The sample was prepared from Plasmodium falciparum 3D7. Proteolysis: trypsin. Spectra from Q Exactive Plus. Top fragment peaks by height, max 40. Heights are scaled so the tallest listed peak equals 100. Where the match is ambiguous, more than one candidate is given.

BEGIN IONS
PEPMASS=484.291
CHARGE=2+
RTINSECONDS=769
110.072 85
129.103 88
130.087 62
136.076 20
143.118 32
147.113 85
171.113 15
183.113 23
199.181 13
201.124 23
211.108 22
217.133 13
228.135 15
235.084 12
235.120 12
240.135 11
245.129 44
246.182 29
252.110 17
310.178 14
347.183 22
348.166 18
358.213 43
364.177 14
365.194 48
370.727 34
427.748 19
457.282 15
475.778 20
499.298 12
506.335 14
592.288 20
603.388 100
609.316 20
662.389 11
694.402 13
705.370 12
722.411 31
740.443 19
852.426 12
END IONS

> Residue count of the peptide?
Peptide length = 8 residues.

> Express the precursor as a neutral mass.
966.567 Da, which is the difference m/z − 1.00728 multiplied by 2.

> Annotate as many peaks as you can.
y1 +K 147.113, y2 +V 246.182, y4 +FI 506.335, y5 +P 603.388, y6 +H 740.443, y6^2+ 370.727, y7^2+ +N 427.748, b2 +LN 228.135, b3 +H 365.194, b5 +PF 609.316, y1-H2O 129.103, y1-NH3 130.087, b2-NH3 211.108, b3-H2O 347.183, b3-NH3 348.166, b5-NH3 592.288, b6-NH3 705.370, precursor-NH3^2+ 475.778, internal PF-CO 217.133, internal HP 235.120, internal PF 245.129, internal NH 252.110, internal PFI 358.213, internal PFIV 457.282, immonium H 110.072

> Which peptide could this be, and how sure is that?
LNHPFIVK
How sure: 99%

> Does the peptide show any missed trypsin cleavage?
Missed cleavages: none.

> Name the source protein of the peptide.
non-specific serine/threonine protein kinase (PF3D7_0719200, C0H4N8), residues 57 to 64.